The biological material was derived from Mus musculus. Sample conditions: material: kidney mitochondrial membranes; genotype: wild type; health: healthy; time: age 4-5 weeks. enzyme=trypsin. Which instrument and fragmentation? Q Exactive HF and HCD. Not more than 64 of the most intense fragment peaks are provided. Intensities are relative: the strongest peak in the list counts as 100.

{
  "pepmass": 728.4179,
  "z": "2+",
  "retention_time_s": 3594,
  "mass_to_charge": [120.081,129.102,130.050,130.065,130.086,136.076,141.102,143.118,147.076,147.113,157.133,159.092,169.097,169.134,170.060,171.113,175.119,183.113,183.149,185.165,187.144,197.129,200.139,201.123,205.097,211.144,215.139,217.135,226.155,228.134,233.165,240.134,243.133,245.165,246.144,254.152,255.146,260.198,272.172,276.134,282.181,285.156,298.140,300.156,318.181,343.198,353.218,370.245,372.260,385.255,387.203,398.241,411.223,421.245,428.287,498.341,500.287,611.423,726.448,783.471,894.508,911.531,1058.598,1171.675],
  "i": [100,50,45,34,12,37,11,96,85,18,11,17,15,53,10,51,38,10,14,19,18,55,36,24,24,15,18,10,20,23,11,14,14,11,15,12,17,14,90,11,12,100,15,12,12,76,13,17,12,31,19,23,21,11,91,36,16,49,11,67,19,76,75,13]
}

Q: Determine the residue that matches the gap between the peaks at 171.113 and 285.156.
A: That is a gap of 114.043, so it matches asparagine (N) (residue mass 114.043).

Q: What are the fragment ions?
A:
175.119 → y1 +R
272.172 → y2 +P
385.255 → y3 +L
498.341 → y4 +L
611.423 → y5 +I
726.448 → y6 +D
783.471 → y7 +G
911.531 → y8 +Q
1058.598 → y9 +F
1171.675 → y10 +L
171.113 → b2 +GL
285.156 → b3 +N
398.241 → b4 +L
255.146 → y2-NH3
894.508 → y8-NH3
143.118 → a2
370.245 → a4
183.149 → internal LP-CO
200.139 → internal LN-CO
211.144 → internal LP
228.134 → internal LN
276.134 → internal FQ
120.081 → immonium F

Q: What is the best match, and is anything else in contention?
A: GLNLFQGDILLPR, 0.99

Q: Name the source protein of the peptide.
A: Meprin A subunit alpha (Mep1a, P28825), residues 50 to 62.

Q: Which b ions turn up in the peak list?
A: b2, b3 and b4.

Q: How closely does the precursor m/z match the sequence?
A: The m/z should be 728.4196 in theory, so the error is -2.3 ppm.

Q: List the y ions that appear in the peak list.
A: y1, y2, y3, y4, y5, y6, y7, y8, y9 and y10.